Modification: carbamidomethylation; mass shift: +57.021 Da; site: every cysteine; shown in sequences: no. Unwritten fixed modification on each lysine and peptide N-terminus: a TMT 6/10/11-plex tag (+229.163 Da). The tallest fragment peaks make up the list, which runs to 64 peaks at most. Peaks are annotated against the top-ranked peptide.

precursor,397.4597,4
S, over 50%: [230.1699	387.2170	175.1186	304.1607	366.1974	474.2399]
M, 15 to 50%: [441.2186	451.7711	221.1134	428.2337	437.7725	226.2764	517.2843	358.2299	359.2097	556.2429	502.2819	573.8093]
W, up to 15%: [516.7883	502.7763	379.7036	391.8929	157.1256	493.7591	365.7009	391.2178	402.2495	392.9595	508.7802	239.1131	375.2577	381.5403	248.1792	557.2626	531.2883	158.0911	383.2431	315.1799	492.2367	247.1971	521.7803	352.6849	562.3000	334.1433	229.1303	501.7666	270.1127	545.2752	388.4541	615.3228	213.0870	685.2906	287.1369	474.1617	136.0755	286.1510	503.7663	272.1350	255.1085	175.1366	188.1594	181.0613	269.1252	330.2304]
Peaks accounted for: 175.1186 y1 +R | 304.1607 y2 +E | 441.2186 y3 +H | 221.1134 y3^2 | 556.2429 y4 +D | 685.2906 y5 +E | 521.7803 y6^2 +K | 359.2097 b1 +E | 474.2399 b2 +D | 545.2752 b3 +A | 451.7711 b4^2 +K | 573.8093 b6^2 +ED | 158.0911 y1-NH3 | 286.1510 y2-H2O | 287.1369 y2-NH3 | 270.1127 y4-NH3^2 | 334.1433 y5-H2O^2 | 517.2843 a3 | 392.9595 parent-H2O^4 | 230.1699 tag ion
Putative IDs:
#1 EDAKEDHER, almost certain
Modified residues: only the fixed ones | Calculated monoisotopic mass: 1585.8102 Da | Precursor mass error: -0.3 ppm | Explained intensity: 50% | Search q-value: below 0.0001 | Neutral mass: 1585.810 Da | Residues whose order the peaks leave open: none

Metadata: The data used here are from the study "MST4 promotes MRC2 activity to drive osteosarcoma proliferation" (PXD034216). Sample origin: Homo sapiens. Sample conditions: strain: SaOS-2; material: osteosarcoma cells; tmt mix: MST4 overexpression and empty vector control, three replicates each. Digestion: trypsin. Recorded with HCD fragmentation (instrument: Orbitrap Fusion).